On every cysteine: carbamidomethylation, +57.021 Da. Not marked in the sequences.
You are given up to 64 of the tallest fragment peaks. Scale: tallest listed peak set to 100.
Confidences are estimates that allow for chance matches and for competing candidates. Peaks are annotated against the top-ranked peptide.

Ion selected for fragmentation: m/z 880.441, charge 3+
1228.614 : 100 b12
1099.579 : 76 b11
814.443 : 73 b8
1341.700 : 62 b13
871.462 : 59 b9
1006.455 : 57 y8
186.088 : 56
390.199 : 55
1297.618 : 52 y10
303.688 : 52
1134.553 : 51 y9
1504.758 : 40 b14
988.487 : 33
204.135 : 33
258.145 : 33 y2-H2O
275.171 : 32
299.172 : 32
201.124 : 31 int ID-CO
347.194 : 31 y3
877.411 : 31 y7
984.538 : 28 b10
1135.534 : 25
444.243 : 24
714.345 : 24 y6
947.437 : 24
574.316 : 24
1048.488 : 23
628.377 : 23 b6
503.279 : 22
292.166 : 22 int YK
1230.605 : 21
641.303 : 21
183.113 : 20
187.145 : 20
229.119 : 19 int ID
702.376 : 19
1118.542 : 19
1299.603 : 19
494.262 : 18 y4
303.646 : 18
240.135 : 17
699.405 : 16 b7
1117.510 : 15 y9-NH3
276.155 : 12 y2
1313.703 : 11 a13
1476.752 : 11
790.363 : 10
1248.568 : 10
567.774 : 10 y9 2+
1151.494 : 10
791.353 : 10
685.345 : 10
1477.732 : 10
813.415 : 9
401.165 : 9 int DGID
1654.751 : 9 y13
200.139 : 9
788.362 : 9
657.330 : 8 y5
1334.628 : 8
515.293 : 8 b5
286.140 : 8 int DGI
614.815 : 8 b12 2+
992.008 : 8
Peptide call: SRGLTLADGIDEIYKEYGYFAEK isolated at M+1 [strong, 90%]
Modified residues: none
Formula: C120H180N28O39
Calculated monoisotopic mass: 2637.2962 Da
Intensity explained: 57%
Probably co-isolated: ANLFTGWADVDLSEEGTQQAIDAGK/3 at m/z 879.42, with b2 = 186.088; y2 = 204.135; y3 = 275.171; b3 = 299.172; y4 = 390.199; y5 = 503.279; y6 = 574.316; y7 = 702.376

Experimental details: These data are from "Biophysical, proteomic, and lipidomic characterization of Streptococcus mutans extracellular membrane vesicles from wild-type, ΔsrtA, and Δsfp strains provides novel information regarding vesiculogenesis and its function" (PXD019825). The biological material was derived from Streptococcus mutans serotype C. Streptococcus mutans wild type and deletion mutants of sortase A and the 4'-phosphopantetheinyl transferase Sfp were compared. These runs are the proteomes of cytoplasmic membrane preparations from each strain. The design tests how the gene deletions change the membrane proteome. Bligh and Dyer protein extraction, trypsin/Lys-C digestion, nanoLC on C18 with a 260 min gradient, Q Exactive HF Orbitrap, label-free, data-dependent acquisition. Experimental condition: material: cytoplasmic membrane; medium: Terleckyj defined medium; genotype: wild type. Proteolytic enzyme: trypsin. Run on Q Exactive HF.